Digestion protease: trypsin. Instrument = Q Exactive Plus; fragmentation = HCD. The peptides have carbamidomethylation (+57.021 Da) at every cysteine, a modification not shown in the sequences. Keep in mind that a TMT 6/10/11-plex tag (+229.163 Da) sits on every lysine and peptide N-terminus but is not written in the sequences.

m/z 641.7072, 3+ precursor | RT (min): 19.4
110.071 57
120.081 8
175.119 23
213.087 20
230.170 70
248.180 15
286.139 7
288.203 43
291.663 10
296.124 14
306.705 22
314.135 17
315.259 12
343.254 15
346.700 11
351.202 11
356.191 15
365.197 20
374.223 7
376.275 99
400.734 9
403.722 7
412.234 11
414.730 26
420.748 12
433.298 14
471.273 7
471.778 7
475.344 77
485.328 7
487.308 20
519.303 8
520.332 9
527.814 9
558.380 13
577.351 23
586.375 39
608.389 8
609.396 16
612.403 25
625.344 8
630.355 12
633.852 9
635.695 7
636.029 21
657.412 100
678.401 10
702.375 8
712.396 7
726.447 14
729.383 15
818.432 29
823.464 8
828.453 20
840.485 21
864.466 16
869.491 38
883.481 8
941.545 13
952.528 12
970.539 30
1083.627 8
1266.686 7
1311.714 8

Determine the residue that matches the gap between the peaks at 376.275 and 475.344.
gap=99.069; residue=valine (V); residue mass=99.068

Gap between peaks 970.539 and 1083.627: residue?
That is a gap of 113.088, so it matches leucine or isoleucine (L/I) (residue mass 113.084).

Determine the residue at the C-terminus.
Lysine, K.

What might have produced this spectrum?
IGSVAPDTINNHVK (confidence 99%)

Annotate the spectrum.
110.071 [H immonium] | 213.087 [int(PD)] | 230.170 [tag ion] | 296.124 [int(PDT-H2O)] | 306.705 [y3++] | 314.135 [int(PDT)] | 315.259 [a1] | 343.254 [b1] | 376.275 [y1] | 412.234 [y5-NH3++] | 420.748 [y5++] | 475.344 [y2] | 487.308 [b3] | 519.303 [y7-NH3++] | 527.814 [y7++] | 558.380 [a4] | 586.375 [b4] | 612.403 [y3] | 625.344 [y9-NH3++] | 633.852 [y9++] | 636.029 [prec-NH3+++] | 657.412 [b5] | 726.447 [y4] | 823.464 [y5-NH3] | 840.485 [y5] | 869.491 [b7] | 952.528 [b8-H2O] | 970.539 [b8] | 1083.627 [b9] | 1311.714 [b11]

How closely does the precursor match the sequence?
Expected m/z 641.7070; deviation +0.3 ppm.

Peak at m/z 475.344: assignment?
The peak at m/z 475.344 comes from y2, that is, the last 2 residues (VK), charge 1+.

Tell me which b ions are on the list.
b1, b3, b4, b5, b7, b8, b9 and b11.

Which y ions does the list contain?
y1, y2, y3, y4, y5, y7 and y9.